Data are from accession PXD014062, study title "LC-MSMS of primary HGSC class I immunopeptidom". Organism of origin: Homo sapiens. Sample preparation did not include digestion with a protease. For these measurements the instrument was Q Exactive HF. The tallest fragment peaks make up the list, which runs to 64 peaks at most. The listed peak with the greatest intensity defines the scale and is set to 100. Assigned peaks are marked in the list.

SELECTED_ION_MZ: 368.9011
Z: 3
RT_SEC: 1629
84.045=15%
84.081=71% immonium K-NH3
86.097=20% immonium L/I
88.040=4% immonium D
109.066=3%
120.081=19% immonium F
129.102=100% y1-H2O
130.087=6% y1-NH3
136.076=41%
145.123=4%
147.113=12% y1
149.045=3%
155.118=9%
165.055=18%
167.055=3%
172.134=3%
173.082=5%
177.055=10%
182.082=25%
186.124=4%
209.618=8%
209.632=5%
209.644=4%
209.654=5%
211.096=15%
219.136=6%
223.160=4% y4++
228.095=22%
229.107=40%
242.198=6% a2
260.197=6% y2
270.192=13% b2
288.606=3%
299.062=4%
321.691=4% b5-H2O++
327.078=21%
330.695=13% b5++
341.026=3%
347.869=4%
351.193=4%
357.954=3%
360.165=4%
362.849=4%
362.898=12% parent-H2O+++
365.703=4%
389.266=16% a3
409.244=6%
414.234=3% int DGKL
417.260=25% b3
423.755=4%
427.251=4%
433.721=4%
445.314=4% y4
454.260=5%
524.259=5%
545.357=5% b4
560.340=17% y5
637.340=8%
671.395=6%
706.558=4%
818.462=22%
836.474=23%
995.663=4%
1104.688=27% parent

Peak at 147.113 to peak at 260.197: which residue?
Taking the difference yields 113.084, in agreement with leucine or isoleucine (L/I), residue mass 113.084.

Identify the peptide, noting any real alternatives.
RLFKDGKLK
Confidence: 99%
Could also be: none close

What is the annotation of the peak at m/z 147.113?
That peak, m/z 147.113, is y1: the last residue (K), charge 1+.